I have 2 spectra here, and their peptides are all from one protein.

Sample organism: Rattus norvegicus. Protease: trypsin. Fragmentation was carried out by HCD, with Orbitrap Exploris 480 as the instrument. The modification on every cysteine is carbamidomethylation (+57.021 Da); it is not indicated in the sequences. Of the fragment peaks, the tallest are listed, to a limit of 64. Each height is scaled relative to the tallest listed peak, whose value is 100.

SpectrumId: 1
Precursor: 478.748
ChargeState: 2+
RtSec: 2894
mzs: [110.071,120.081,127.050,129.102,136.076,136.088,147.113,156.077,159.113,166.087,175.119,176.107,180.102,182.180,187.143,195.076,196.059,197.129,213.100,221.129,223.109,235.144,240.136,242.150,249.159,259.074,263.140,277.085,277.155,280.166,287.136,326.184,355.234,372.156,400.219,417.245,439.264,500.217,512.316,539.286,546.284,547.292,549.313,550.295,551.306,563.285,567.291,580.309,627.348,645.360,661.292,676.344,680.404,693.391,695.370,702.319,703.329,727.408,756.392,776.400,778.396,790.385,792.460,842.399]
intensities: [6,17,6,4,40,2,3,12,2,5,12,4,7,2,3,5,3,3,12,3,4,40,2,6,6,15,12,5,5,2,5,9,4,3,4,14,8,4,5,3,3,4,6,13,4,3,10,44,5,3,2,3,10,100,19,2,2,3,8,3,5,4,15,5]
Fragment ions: {"156.077": "y1", "213.100": "y2", "326.184": "y3", "439.264": "y4", "680.404": "y6", "277.085": "b2", "550.295": "y5-NH3", "259.074": "b2-H2O", "372.156": "b3-H2O", "500.217": "b4-H2O", "110.071": "immonium H"}
What it could be:
1) EM[Oxidation]LQLLGH, near certain, 99%

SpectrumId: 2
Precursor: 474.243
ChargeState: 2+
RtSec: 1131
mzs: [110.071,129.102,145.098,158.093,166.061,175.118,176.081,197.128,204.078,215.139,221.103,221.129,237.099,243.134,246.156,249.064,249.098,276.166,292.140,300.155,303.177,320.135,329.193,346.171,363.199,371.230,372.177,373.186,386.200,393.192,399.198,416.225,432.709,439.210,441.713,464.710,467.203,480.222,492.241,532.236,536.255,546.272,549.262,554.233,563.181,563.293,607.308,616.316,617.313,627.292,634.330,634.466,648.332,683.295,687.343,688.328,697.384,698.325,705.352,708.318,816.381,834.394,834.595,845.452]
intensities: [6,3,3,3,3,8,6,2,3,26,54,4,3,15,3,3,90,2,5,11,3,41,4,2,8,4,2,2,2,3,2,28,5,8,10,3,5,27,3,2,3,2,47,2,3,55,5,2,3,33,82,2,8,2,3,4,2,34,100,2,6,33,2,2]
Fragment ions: {"175.118": "y1", "276.166": "y2", "363.199": "y3", "492.241": "y4", "549.262": "y5", "648.332": "y6", "705.352": "y7", "834.394": "y8", "243.134": "b2", "300.155": "b3", "158.093": "y1-NH3", "346.171": "y3-NH3", "532.236": "y5-NH3", "687.343": "y7-H2O", "688.328": "y7-NH3", "816.381": "y8-H2O", "215.139": "a2"}
What it could be:
1) LEGVGESTR, near certain, 99%

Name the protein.
NADPH:adrenodoxin oxidoreductase, mitochondrial (Fdxr, P56522).

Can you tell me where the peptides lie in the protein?
LEGVGESTR (336-344), EMLQLLGH (487-494).

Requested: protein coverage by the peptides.
17 of its 494 residues (3%).